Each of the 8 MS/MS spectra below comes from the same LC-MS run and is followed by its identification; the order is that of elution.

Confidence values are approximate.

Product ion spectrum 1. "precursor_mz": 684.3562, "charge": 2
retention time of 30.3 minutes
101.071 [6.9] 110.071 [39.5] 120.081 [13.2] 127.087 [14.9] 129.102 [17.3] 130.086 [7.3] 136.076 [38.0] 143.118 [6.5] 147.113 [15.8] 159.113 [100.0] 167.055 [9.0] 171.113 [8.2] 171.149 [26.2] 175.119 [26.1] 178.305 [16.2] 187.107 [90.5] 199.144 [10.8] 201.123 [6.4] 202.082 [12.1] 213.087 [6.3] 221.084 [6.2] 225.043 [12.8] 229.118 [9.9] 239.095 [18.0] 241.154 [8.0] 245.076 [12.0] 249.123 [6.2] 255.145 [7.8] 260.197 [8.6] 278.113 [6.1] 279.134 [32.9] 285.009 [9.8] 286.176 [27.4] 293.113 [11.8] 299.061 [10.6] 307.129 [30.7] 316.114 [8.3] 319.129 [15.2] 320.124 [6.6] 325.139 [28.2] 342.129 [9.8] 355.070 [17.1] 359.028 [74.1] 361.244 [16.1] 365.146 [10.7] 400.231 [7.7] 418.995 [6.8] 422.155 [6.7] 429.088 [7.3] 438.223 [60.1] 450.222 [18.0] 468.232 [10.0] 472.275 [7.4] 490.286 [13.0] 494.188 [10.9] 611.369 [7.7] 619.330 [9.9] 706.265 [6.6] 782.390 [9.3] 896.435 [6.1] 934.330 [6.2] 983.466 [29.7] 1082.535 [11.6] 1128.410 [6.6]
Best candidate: SVVVSNYEETIK, 99%
Marked peaks: y(1)-H2O at 129.102, y(1)-NH3 at 130.086, imm Y at 136.076, y(1) at 147.113, a(2) at 159.113, b(2) at 187.107, y(2) at 260.197, b(3) at 286.176, y(3) at 361.244, int. SNY at 365.146, int. YEE at 422.155, b(5) at 472.275, y(4) at 490.286, int. SNYE at 494.188, y(5) at 619.330, y(6) at 782.390, y(7) at 896.435, y(8) at 983.466, y(9) at 1082.535

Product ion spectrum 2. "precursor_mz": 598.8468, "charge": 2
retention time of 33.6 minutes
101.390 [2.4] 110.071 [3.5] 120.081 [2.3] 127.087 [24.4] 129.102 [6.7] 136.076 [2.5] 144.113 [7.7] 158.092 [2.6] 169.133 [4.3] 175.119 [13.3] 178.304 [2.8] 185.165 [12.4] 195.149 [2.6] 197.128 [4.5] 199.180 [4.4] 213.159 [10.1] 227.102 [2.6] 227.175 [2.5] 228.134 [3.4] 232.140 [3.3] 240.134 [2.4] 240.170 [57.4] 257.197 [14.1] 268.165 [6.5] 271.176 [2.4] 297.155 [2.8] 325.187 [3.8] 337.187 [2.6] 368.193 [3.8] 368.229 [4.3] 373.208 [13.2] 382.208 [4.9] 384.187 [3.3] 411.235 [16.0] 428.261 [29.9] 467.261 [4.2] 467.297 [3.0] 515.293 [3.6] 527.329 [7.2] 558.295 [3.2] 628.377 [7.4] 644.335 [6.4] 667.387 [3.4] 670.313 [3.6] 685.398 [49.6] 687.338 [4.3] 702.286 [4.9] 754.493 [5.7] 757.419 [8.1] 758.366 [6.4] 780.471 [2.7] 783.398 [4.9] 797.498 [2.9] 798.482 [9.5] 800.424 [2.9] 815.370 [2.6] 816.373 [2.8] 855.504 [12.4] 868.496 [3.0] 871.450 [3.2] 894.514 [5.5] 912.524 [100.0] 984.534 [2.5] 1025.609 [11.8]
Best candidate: LVLLAEGQPEK, 90%
Marked peaks: y(1)-H2O at 129.102, a(2) at 185.165, b(2)-H2O at 195.149, b(2) at 213.159, y(3) at 373.208, y(7) at 758.366, y(8) at 871.450, y(9) at 984.534

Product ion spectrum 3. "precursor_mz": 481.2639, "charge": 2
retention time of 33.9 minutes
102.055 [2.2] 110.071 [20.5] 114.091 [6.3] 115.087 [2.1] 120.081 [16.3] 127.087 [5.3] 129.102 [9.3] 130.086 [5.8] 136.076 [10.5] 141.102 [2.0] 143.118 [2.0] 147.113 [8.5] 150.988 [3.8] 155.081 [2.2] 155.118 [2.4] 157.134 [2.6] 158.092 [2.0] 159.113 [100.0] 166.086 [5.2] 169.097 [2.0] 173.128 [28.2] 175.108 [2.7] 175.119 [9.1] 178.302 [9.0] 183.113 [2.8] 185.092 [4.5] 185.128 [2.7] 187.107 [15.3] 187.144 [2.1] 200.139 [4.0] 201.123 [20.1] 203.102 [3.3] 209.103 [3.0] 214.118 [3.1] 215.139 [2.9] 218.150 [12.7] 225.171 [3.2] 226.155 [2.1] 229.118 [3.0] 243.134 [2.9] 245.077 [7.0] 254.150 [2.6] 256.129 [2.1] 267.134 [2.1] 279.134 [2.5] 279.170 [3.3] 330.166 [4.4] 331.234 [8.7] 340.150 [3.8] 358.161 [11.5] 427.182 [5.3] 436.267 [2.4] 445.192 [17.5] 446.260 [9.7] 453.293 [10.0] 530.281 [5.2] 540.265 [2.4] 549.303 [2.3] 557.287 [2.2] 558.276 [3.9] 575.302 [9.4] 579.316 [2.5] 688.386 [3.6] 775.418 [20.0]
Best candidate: SVSLEDLAK, 99%
Marked peaks: imm E at 102.055, y(1)-H2O at 129.102, y(1)-NH3 at 130.086, y(1) at 147.113, int. LA-CO at 157.134, a(2) at 159.113, b(2)-H2O at 169.097, int. LA at 185.128, b(2) at 187.107, y(2)-H2O at 200.139, y(2)-NH3 at 201.123, int. LE-CO at 215.139, y(2) at 218.150, int. DL at 229.118, int. LE at 243.134, int. ED at 245.077, b(3)-H2O at 256.129, int. SLE at 330.166, y(3) at 331.234, int. LED-H2O at 340.150, int. LED at 358.161, int. SLED at 445.192, y(4) at 446.260, y(5)-H2O at 557.287, y(5)-NH3 at 558.276, y(5) at 575.302, y(6) at 688.386, y(7) at 775.418

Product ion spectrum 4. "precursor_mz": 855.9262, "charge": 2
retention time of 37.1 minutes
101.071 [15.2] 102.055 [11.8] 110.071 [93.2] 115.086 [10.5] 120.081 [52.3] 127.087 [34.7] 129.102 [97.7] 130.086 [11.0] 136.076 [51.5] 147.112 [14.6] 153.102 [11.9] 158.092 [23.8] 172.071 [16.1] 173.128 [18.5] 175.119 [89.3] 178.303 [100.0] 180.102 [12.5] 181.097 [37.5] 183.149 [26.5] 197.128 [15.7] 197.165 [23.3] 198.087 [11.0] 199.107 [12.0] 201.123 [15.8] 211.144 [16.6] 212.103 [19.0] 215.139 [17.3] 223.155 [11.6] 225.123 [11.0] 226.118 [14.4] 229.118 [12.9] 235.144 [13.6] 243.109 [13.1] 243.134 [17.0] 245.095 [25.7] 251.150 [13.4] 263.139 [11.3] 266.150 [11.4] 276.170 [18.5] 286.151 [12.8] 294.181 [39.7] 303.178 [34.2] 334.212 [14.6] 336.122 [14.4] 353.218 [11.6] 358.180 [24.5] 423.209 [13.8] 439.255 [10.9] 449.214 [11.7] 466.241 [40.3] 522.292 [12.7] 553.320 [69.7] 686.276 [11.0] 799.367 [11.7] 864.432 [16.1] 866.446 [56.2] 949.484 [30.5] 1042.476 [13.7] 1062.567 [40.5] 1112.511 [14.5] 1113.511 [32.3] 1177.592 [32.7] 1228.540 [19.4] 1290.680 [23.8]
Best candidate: KLELDANQAFDQYR, 85%
Marked peaks: imm Q at 101.071, imm E at 102.055, imm F at 120.081, imm Y at 136.076, y(1)-NH3 at 158.092, y(1) at 175.119, b(3)-H2O at 353.218, y(3)-NH3 at 449.214, y(3) at 466.241, y(6) at 799.367, y(9) at 1112.511

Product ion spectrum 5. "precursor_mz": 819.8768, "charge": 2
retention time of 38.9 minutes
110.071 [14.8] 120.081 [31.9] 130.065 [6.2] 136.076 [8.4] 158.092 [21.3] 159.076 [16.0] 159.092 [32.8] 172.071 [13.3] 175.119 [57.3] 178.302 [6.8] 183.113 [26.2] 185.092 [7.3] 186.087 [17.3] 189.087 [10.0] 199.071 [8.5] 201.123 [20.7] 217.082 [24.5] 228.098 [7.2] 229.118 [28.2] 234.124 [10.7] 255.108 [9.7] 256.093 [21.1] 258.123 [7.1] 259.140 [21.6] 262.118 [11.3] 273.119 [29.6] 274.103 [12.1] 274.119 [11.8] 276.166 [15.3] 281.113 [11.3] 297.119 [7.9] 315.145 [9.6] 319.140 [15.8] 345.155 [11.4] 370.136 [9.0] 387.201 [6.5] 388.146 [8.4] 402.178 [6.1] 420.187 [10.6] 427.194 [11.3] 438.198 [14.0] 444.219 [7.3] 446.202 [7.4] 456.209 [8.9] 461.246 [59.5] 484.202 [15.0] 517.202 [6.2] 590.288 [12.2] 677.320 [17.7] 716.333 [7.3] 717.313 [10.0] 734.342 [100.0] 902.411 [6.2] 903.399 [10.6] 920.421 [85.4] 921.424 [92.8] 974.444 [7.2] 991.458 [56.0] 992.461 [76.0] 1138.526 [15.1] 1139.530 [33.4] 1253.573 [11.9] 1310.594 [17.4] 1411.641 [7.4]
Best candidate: LDTGNFAWGSEGQTR, 99%
Marked peaks: imm F at 120.081, y(1)-NH3 at 158.092, int. TG at 159.076, imm W at 159.092, int. GN at 172.071, y(1) at 175.119, int. GQ at 186.087, int. DT-CO at 189.087, int. DT-H2O at 199.071, a(2) at 201.123, int. DT at 217.082, b(2) at 229.118, int. NF-CO at 234.124, int. TGN-H2O at 255.108, int. DTG-H2O at 256.093, int. AW at 258.123, y(2)-NH3 at 259.140, int. NF at 262.118, int. TGN at 273.119, int. DTG at 274.103, y(2) at 276.166, int. AWG at 315.145, int. GNF at 319.140, y(3)-NH3 at 387.201, int. DTGN at 388.146, int. AWGS at 402.178, int. TGNF at 420.187, y(4)-NH3 at 444.219, y(4) at 461.246, b(5)-NH3 at 484.202, y(5) at 590.288, y(6) at 677.320, y(7)-H2O at 716.333, y(7)-NH3 at 717.313, y(7) at 734.342, y(8)-H2O at 902.411, y(8)-NH3 at 903.399, y(8) at 920.421, y(8) M+1 at 921.424, y(9) at 991.458, y(10) at 1138.526

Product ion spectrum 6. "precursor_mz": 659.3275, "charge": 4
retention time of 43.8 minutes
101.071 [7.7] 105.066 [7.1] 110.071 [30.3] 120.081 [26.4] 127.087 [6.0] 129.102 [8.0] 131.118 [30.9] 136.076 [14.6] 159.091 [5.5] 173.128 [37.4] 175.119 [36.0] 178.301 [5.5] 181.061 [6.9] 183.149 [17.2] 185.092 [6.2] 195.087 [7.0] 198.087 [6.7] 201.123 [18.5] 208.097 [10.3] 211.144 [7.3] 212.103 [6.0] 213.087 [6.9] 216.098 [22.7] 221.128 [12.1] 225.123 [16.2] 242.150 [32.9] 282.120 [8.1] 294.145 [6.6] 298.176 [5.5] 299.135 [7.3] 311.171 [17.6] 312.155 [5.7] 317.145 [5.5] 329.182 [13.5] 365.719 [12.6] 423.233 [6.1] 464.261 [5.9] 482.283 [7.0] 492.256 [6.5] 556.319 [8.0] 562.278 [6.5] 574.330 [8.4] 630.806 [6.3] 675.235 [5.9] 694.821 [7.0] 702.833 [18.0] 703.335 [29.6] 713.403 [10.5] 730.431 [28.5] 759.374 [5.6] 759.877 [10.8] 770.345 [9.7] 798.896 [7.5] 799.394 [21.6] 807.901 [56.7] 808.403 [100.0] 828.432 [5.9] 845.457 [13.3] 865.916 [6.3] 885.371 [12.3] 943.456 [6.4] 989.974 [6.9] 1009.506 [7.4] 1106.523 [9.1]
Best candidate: LQSLSQTFDPLSGHYDDGGVSVRR, 90%
Marked peaks: imm Q at 101.071, imm H at 110.071, imm F at 120.081, imm Y at 136.076, int. SL-CO at 173.128, y(1) at 175.119, int. PL-CO at 183.149, int. DP-CO at 185.092, int. GH at 195.087, int. QS-H2O at 198.087, int. SL at 201.123, int. PL at 211.144, int. DP at 213.087, int. QS at 216.098, b(2)-NH3 at 225.123, b(2) at 242.150, int. SGH at 282.120, int. PLS at 298.176, int. SQT-H2O at 299.135, b(3)-H2O at 311.171, b(3)-NH3 at 312.155, int. SQT at 317.145, b(3) at 329.182, y(7)^2 at 365.719, y(8)^2 at 423.233, int. PLSGH at 492.256, y(10)^2 at 562.278, y(11)^2 at 630.806, y(13)^2 at 702.833, y(13)^2 M+1 at 703.335, y(7)-NH3 at 713.403, y(7) at 730.431, y(14)^2 at 759.374, y(15)-H2O^2 at 798.896, y(15)-NH3^2 at 799.394, y(15)^2 at 807.901, y(15)^2 M+1 at 808.403, y(8)-NH3 at 828.432, y(8) at 845.457, y(9)-NH3 at 943.456, y(10)-NH3 at 1106.523

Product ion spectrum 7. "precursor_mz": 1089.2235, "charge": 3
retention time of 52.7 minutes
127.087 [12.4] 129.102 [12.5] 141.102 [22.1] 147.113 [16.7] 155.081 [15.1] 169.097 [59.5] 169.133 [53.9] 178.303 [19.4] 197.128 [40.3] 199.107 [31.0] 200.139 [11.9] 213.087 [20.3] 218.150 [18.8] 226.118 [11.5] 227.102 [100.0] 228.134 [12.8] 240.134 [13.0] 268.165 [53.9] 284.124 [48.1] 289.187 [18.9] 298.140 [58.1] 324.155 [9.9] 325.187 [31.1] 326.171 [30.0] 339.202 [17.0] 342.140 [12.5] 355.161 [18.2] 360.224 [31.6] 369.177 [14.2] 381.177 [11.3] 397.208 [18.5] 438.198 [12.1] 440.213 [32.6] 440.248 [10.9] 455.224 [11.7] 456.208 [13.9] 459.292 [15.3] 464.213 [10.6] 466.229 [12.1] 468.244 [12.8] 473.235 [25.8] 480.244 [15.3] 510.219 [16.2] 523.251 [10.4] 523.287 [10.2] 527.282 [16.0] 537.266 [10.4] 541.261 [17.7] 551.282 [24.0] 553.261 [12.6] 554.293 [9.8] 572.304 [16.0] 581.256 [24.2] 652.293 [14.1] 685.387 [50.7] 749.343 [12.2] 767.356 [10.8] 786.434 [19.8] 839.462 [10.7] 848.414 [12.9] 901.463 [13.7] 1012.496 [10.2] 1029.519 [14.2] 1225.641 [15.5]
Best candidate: VSGTNLPVAPDAPEAPAVAGPEPVQDTPEVAAAK, 90%
Marked peaks: y(1)-H2O at 129.102, y(1) at 147.113, b(2)-H2O at 169.097, y(2)-H2O at 200.139, y(2) at 218.150, b(3)-H2O at 226.118, int. VAG at 228.134, int. APA at 240.134, int. PVA at 268.165, int. APD at 284.124, y(3) at 289.187, int. APE at 298.140, int. PEP at 324.155, int. NLP at 325.187, int. EPV at 326.171, int. APAV at 339.202, int. APDA at 355.161, y(4) at 360.224, int. APEA at 369.177, int. PDAP at 381.177, int. PEVA at 397.208, int. PVQD at 440.213, y(5) at 459.292, int. PEAPA at 466.229, int. PEVAA at 468.244, int. PVAPD at 480.244, int. PDAPE at 510.219, int. PVQDT at 541.261, int. PEPVQ at 551.282, b(6)-H2O at 554.293, b(6) at 572.304, int. PDAPEA at 581.256, y(7) at 685.387, y(8) at 786.434, b(9) at 839.462, y(9) at 901.463, y(10)-NH3 at 1012.496, y(10) at 1029.519, y(12) at 1225.641

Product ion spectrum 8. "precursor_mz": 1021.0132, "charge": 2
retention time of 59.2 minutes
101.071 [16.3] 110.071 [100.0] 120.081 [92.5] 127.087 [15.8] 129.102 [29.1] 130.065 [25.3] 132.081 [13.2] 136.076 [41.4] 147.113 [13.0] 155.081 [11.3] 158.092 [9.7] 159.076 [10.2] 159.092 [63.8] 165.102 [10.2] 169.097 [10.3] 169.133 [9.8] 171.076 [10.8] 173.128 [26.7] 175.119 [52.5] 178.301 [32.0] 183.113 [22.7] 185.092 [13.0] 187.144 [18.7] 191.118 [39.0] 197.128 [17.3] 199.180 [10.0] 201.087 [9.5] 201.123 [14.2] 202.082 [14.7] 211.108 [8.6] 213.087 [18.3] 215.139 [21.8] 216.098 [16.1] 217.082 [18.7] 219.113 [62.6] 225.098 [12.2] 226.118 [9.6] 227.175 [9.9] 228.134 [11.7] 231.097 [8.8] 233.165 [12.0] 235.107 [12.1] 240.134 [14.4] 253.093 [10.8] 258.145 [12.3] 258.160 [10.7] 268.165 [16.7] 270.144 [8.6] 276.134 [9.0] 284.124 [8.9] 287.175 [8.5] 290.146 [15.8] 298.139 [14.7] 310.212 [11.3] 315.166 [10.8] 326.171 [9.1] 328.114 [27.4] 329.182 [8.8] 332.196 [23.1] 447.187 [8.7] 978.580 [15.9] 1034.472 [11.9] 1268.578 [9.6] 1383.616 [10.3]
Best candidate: AFIITLNSFGTELTNEDR, 90%
Marked peaks: imm F at 120.081, y(1)-NH3 at 158.092, y(1) at 175.119, a(2) at 191.118, b(2) at 219.113, y(2) at 290.146, int. LNS at 315.166, int. TLN at 329.182, b(3) at 332.196, y(9) at 1034.472, y(11) at 1268.578

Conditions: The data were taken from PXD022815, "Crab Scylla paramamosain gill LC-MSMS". Origin (species): Scylla paramamosain. Digestion protease: trypsin. The peptide ions were fragmented by HCD; the mass spectrometer was Orbitrap Fusion Lumos.